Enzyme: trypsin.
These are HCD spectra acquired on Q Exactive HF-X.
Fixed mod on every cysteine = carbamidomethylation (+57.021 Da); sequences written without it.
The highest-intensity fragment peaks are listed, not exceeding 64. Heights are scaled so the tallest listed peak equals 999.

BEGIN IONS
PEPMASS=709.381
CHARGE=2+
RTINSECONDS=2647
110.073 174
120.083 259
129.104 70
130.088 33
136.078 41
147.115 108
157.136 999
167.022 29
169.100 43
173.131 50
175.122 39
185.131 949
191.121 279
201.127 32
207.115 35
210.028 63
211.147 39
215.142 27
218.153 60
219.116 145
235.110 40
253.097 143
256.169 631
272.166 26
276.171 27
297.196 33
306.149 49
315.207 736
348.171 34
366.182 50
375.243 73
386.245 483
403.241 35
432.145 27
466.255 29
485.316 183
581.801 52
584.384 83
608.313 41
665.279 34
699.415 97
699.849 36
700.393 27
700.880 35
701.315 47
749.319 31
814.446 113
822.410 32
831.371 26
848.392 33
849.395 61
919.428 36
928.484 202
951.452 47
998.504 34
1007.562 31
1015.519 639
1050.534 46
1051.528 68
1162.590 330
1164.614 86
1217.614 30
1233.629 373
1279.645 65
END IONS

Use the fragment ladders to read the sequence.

Precursor neutral mass is 1416.747 Da (m/z 709.381, charge state 2+).

The y ions, taken from the C-terminus, build up from water plus a proton (19.018):
y1 147.115: +128.097 = K
y2 218.153: +71.038 = A
y3 315.207: +97.054 = P
y4 386.245: +71.038 = A
y5 485.316: +99.071 = V
y6 584.384: +99.068 = V
y7 699.415: +115.031 = D
y8 814.446: +115.031 = D
y9 928.484: +114.038 = N
y10 1015.519: +87.035 = S
y11 1162.590: +147.071 = F
y12 1233.629: +71.039 = A
From the last y ion up to MH+: 184.13 = possibly A + L/I (order not shown)

b series, read from the N-terminus, beginning at a proton (1.007):
b2 185.131: +184.124 = possibly A + L/I (order not shown)
b3 256.169: +71.038 = A
b4 403.241: +147.072 = F

Putting the steps together: (184.124 Da)AFSNDDVVAPAK. This is not a full sequence.

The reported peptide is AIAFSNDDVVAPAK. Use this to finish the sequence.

184.124 = AI (calculated 184.121)
Its calculated mass is 1416.725 Da, and the precursor gives 1416.747.

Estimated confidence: 0.99
Labelled peaks: y1 at 147.115, y2 at 218.153, y3 at 315.207, y4 at 386.245, y5 at 485.316, y6 at 584.384, y7 at 699.415, y8 at 814.446, y9 at 928.484, y10 at 1015.519, y11 at 1162.590, y11(2+) at 581.801, y12 at 1233.629, b2 at 185.131, b3 at 256.169, b4 at 403.241, y1-18 at 129.104, y1-17 at 130.088, y2-17 at 201.127, y3-18 at 297.196, y12-18(2+) at 608.313, a2 at 157.136, a4 at 375.243, AP internal at 169.100, AF-28 internal at 191.121, FS-28 internal at 207.115, AF internal at 219.116, FS internal at 235.110, AFS internal at 306.149, SNDD internal at 432.145, immonium F at 120.083